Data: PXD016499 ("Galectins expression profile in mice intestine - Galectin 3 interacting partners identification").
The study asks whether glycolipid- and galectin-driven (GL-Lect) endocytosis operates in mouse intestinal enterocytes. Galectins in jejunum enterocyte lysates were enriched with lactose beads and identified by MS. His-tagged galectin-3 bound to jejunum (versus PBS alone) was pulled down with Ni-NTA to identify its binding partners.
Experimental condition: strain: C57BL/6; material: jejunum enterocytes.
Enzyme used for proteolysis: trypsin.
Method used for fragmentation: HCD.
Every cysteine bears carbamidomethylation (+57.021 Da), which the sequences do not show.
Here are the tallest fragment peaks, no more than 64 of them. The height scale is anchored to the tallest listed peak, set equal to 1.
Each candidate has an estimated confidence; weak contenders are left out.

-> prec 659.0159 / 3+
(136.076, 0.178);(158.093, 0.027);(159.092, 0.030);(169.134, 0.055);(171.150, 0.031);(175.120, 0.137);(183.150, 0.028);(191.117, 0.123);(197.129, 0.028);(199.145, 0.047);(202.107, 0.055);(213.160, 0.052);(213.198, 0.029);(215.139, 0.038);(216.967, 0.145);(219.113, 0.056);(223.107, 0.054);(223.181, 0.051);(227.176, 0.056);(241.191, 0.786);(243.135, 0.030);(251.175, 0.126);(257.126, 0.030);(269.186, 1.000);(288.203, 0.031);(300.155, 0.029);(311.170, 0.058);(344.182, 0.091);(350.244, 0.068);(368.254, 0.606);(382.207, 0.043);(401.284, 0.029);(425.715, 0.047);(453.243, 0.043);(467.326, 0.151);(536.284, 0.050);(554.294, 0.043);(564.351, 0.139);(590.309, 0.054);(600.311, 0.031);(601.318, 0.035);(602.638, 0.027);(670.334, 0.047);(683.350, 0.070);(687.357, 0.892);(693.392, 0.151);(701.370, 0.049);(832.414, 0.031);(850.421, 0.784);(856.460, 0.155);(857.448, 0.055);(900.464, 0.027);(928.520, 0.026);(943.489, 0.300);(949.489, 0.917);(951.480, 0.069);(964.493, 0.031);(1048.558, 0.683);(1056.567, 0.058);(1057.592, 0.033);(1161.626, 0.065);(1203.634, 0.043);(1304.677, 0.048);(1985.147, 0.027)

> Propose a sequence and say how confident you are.
AFPVNAATFLSYEYLLR (high)

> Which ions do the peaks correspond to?
136.076: Y immonium; 158.093: y1-NH3; 175.120: y1; 191.117: a2; 219.113: b2; 288.203: y2; 401.284: y3; 564.351: y4; 600.311: b6; 693.392: y5; 856.460: y6; 943.489: y7; 1056.567: y8; 1203.634: y9; 1304.677: y10

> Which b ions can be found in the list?
b2 and b6.

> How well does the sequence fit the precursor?
The error is +0.4 ppm relative to the theoretical m/z of 659.0156.

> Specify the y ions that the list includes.
y1, y2, y3, y4, y5, y6, y7, y8, y9 and y10.